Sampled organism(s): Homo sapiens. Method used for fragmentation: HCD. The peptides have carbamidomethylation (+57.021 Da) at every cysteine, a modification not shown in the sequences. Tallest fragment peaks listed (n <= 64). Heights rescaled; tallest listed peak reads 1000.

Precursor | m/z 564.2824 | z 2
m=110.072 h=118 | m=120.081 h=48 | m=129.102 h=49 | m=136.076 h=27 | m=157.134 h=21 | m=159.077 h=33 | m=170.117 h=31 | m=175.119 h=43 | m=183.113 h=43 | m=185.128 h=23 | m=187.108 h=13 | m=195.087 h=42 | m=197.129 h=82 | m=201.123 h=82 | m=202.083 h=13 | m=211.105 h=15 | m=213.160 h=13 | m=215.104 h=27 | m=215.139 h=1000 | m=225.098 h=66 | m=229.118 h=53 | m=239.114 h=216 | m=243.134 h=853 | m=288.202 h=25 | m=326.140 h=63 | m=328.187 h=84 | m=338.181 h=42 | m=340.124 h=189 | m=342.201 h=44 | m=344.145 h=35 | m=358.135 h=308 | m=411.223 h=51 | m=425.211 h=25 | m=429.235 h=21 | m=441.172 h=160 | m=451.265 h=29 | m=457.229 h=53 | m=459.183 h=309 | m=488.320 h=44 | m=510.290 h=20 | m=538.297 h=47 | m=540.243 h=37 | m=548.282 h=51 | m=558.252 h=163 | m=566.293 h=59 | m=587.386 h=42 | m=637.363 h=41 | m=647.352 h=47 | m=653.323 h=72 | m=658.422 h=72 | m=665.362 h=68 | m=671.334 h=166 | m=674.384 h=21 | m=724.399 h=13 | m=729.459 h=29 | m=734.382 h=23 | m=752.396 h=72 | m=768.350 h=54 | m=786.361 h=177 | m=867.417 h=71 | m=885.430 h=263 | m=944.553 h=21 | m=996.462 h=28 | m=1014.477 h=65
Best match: IEVDLVTHSD
Certainty: almost certain, 99%
Competing matches: n/a
Mods: none
Molecular formula: C48H78N12O19
Theoretical neutral mass: 1126.5506 Da
Mass error: -0.3 ppm
Bonds covered: 7 of 9
Protein: Nuclear factor NF-kappa-B p100 subunit (NFKB2, Q00653)
Location: 91-100
Protein's organism: Homo sapiens
Observed mass: 1126.550 Da
Stretches of unproven order: H8-D10
Matched peaks:
- 110.072: H immonium
- 183.113: internal-VT-H2O
- 187.108: internal-VD-CO
- 201.123: internal-VT
- 213.160: internal-LV
- 215.104: internal-VD
- 215.139: a2
- 225.098: internal-HS
- 229.118: internal-EV
- 239.114: internal-TH
- 243.134: b2
- 328.187: internal-VDL
- 338.181: internal-VTH
- 340.124: y3-H2O
- 342.201: b3
- 344.145: internal-EVD
- 358.135: y3
- 425.211: internal-VTHS
- 429.235: a4
- 441.172: y4-H2O
- 451.265: internal-LVTH
- 457.229: b4
- 459.183: y4
- 540.243: y5-H2O
- 558.252: y5
- 653.323: y6-H2O
- 671.334: y6
- 768.350: y7-H2O
- 786.361: y7
- 867.417: y8-H2O
- 885.430: y8
- 996.462: y9-H2O
- 1014.477: y9